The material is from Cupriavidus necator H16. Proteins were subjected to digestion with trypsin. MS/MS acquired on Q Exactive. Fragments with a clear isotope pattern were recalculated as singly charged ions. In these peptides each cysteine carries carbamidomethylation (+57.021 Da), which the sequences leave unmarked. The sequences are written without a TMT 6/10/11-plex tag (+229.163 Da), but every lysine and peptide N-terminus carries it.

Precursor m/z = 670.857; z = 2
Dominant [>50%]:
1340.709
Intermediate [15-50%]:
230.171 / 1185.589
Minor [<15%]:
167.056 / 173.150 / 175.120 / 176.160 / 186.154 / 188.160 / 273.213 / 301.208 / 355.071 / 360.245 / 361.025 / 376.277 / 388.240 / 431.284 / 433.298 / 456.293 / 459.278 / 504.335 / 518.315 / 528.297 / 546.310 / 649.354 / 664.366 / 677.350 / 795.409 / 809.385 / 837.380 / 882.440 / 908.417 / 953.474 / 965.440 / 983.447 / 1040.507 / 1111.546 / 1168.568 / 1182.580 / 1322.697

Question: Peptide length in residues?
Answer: The peptide is 9 residues long.

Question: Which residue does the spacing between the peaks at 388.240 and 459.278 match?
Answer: With a residue mass of 71.037, alanine (A) matches the gap of 71.038.

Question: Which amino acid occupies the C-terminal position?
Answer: K = lysine.

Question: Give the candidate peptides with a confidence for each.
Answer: {"ASASMCAGK": "99%"}

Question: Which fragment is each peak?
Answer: 376.277: y1 | 433.298: y2 | 504.335: y3 | 664.366: y4 | 795.409: y5 | 882.440: y6 | 953.474: y7 | 1040.507: y8 | 301.208: b1 | 388.240: b2 | 459.278: b3 | 546.310: b4 | 677.350: b5 | 837.380: b6 | 908.417: b7 | 965.440: b8 | 528.297: b4-H2O | 273.213: a1 | 360.245: a2 | 431.284: a3 | 518.315: a4 | 649.354: a5 | 809.385: a6 | 1340.709: parent | 230.171: intact tag

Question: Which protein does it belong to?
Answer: Uncharacterized protein (E6A55_29470, A0AAE5ZJM4), residues 367 to 375 (shared; other genes: 1).

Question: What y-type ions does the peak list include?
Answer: y1, y2, y3, y4, y5, y6, y7 and y8.

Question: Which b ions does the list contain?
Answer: b1, b2, b3, b4, b5, b6, b7 and b8.

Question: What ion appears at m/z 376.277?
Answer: Ion: y1. m/z: 376.277. Corresponds to the last residue (K), charge 1+.